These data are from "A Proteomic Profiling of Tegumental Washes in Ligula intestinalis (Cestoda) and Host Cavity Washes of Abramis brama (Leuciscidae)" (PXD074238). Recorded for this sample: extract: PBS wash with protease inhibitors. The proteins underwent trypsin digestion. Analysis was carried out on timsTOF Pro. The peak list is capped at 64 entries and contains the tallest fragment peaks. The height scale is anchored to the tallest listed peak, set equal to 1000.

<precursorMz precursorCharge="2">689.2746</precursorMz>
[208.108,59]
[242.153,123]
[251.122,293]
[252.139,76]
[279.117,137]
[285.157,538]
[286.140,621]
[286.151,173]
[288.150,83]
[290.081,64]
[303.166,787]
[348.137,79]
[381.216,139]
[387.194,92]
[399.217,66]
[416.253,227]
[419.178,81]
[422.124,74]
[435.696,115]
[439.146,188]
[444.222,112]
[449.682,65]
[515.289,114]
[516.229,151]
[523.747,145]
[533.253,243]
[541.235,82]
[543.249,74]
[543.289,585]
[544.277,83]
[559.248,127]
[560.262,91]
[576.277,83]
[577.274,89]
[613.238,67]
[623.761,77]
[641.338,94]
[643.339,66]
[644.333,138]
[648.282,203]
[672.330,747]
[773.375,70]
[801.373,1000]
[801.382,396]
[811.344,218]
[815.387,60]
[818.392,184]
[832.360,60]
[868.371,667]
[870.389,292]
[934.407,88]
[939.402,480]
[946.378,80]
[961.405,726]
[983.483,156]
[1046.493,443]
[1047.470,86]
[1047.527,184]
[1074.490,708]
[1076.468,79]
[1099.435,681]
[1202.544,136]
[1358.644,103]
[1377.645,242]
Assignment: MFC[+57.0215]AGYDQEEK
Conf.: 99%
Calculated mass: 1376.5377 Da | Precursor error: -2.2 ppm | Explained intensity: 23% | Backbone bonds with an ion: 7 of 10 | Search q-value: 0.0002 | Precursor neutral mass: 1376.535 Da | Order not fixed by the main ion series: Q8-K11
Fragment assignments: y4 533.25, y5 648.28, y6 811.34, y7 868.37, y8 939.40, y9 1099.44, y10++ 623.76, b2 279.12, b3 439.15, y4-NH3 516.23, a2 251.12